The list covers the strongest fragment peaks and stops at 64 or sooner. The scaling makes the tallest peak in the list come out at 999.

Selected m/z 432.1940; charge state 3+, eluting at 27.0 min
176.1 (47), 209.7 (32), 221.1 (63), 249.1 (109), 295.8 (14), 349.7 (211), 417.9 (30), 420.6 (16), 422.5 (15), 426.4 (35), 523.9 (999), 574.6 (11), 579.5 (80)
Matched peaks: [(209.7, "y3 2+ +SRR"), (417.9, "y7 2+"), (523.9, "y9 2+ +PD"), (349.7, "y9 3+"), (249.1, "b2 +FT"), (221.1, "a2"), (426.4, "prec-H2O 3+")]
Call: FTPDEN[Deamidated]GDSRR (prob. 75%)
Precursor neutral mass: 1293.560 Da

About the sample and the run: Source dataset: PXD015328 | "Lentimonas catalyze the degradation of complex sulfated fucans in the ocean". Recorded for this sample: organism: Lentimonas sp; material: cells; extract: soluble proteins, in-gel tryptic digest. The peptides result from digestion with trypsin. Which instrument and fragmentation? LTQ Orbitrap and CID. The fragment scans are low resolution (about ±0.5 m/z).